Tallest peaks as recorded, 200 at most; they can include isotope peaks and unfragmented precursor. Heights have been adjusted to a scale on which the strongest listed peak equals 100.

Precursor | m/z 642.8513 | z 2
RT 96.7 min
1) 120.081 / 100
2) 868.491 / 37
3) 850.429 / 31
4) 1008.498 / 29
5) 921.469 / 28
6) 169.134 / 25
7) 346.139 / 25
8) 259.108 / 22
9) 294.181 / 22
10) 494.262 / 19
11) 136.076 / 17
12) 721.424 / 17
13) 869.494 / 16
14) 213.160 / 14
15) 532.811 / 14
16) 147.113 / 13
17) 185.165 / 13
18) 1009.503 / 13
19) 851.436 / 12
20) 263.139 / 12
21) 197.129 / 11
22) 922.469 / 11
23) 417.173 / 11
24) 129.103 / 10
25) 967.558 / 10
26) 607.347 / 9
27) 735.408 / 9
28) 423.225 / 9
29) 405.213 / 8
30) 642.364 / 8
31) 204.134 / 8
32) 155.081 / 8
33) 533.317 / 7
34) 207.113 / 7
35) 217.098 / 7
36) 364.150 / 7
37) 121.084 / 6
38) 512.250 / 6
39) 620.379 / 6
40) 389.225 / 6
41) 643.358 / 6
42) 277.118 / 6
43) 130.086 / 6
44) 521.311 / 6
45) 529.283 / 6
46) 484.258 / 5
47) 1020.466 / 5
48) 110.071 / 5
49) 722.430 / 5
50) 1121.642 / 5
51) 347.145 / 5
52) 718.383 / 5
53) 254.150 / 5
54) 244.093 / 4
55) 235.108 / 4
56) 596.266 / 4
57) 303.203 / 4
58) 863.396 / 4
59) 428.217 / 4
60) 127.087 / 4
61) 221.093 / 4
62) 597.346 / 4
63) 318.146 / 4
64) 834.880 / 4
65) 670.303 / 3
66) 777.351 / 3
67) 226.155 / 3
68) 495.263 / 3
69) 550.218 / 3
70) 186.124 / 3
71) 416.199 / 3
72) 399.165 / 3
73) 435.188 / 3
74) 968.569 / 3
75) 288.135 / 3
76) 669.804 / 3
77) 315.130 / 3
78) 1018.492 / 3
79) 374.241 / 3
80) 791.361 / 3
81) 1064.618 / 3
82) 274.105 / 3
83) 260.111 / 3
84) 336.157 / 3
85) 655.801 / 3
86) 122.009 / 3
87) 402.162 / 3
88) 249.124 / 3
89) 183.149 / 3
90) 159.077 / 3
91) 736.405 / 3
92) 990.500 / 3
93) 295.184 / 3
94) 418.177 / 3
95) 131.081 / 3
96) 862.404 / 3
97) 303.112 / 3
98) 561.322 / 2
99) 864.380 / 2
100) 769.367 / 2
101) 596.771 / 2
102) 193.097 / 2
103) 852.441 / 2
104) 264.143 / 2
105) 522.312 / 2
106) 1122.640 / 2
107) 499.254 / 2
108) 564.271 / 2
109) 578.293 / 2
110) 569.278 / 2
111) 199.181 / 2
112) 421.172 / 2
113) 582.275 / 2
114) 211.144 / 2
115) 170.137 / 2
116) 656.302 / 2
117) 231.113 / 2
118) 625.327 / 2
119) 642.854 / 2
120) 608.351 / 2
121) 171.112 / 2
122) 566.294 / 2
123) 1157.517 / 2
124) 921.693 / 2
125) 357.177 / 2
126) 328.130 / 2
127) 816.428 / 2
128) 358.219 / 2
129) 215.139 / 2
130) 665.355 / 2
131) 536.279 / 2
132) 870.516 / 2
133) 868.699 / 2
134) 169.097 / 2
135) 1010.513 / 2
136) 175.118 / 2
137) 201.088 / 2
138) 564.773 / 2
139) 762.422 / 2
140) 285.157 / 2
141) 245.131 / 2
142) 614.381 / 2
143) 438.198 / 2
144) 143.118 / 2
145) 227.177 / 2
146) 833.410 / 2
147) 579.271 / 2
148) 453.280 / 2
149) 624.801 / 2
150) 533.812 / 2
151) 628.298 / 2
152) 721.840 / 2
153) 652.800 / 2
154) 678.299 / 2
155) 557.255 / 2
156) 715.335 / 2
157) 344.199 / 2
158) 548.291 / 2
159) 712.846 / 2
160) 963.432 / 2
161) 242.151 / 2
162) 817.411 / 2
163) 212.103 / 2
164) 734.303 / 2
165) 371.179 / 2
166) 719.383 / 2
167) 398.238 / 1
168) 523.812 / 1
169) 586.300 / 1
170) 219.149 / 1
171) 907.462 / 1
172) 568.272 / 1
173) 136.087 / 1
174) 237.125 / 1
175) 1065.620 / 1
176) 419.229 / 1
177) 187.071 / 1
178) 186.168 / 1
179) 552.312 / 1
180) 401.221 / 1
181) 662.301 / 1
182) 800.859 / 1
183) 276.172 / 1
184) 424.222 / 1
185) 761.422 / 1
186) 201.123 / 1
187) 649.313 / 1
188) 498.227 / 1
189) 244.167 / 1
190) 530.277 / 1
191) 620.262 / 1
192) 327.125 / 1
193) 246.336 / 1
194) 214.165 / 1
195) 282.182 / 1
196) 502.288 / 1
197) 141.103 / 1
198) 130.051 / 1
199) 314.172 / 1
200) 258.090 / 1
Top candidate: YGPVFTVFAVGK
Certainty: 99%
Elemental formula: C64H93N13O15; Theoretical neutral mass: 1283.6914 Da; Error: -2.6 ppm; Share of listed intensity explained: 32%; Bonds covered: 11 of 11; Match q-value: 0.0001; Neutral mass: 1283.688 Da; Order not fixed by the main ion series: none
Explained peaks:
  120.08 imm. F
  121.08 imm. F 13C
  129.10 y1-H2O
  130.09 y1-NH3
  136.08 imm. Y
  147.11 y1
  186.12 y2-H2O
  193.10 a2
  204.13 y2
  221.09 b2
  254.15 internal-GPV
  303.20 y3
  318.15 b3
  344.20 internal-PVF
  374.24 y4
  401.22 internal-GPVF
  419.23 internal-TVFA
  495.26 internal-FTVF
  521.31 y5
  522.31 y5 13C
  523.81 y10-H2O^2
  532.81 y10^2
  533.32 y10^2 13C
  552.31 y11-H2O^2
  561.32 y11^2
  620.38 y6
  642.85 precursor^2
  721.42 y7
  722.43 y7 13C
  868.49 y8
  869.49 y8 13C
  967.56 y9
  968.57 y9 13C
  1064.62 y10
  1065.62 y10 13C
  1121.64 y11
  1122.64 y11 13C

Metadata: The sample was taken from Rattus norvegicus. Recorded for this sample: strain: BXH6 recombinant inbred; material: liver; genotype: Tuft1 nonsense mutant. Protease used: trypsin. Acquired on Orbitrap Exploris 480 with HCD.